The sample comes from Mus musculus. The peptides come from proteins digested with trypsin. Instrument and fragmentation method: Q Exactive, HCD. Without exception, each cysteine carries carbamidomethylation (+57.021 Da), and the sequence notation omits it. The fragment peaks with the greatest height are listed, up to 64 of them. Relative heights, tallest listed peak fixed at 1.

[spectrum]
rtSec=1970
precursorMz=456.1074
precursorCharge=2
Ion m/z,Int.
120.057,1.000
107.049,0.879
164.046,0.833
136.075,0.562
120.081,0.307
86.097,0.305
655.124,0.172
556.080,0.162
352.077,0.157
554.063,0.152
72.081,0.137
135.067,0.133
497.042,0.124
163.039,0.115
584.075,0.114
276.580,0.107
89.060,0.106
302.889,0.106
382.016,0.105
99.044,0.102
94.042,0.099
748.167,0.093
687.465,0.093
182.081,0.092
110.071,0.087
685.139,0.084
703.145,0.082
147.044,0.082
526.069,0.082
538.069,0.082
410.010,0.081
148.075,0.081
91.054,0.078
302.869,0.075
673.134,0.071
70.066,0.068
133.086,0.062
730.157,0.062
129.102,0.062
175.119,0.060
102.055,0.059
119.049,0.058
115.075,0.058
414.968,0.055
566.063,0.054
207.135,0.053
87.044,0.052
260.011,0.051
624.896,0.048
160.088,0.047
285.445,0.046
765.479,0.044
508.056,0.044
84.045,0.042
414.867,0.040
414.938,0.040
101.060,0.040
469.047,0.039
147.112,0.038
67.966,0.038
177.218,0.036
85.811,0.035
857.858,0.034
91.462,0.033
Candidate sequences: unassigned
Observed mass: 910.200 Da